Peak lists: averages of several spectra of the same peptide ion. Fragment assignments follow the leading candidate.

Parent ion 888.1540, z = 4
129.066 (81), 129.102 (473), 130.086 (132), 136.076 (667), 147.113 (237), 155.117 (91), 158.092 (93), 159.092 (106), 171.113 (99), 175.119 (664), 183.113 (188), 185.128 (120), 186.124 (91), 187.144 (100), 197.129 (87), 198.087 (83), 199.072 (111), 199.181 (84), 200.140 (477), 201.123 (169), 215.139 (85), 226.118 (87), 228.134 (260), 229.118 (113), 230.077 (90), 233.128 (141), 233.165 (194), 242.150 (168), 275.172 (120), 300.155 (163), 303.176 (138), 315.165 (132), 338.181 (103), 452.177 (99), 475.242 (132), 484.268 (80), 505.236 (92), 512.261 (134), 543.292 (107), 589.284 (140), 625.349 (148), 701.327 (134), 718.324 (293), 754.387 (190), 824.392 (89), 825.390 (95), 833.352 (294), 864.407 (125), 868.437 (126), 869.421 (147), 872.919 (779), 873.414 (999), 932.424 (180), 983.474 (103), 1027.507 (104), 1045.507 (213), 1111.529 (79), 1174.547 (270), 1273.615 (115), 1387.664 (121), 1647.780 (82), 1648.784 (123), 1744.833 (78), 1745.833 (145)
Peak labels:
y1	175.119
y2	338.181
y3	475.242
y4	589.284
y5	718.324
y6	833.352
y7	932.424
y8	1045.507
y9	1174.547
y10	1273.615
y11	1387.664
y13	1647.780
y13 2+	824.392
y14	1744.833
y14 2+	872.919
b4	512.261
b5	625.349
b6	754.387
b7	869.421
b8	983.474
b9	1111.529
y1-NH3	158.092
y8-H2O	1027.507
y14-NH3 2+	864.407
a2	233.165
a4	484.268
VE-CO internal	201.123
VE internal	229.118
N[Deamidated]N internal	230.077
imm. Y	136.076
y14 2+ M+1	873.414
y13 M+1	1648.784
y14 M+1	1745.833
Best match: LFNHLEN[Deamidated]NQSQSN[Deamidated]GGYPPYNVELVDENHYR, probability 55%; LFNHLENN[Deamidated]QSQSN[Deamidated]GGYPPYNVELVDENHYR, probability 45%
Positional isomers that this scan does not fully resolve.
From protein: Small heat shock protein IbpA (ibpA, P0C054)
Taxon: Escherichia coli

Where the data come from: The analysed material came from Escherichia coli. Precursor fragmentation: HCD.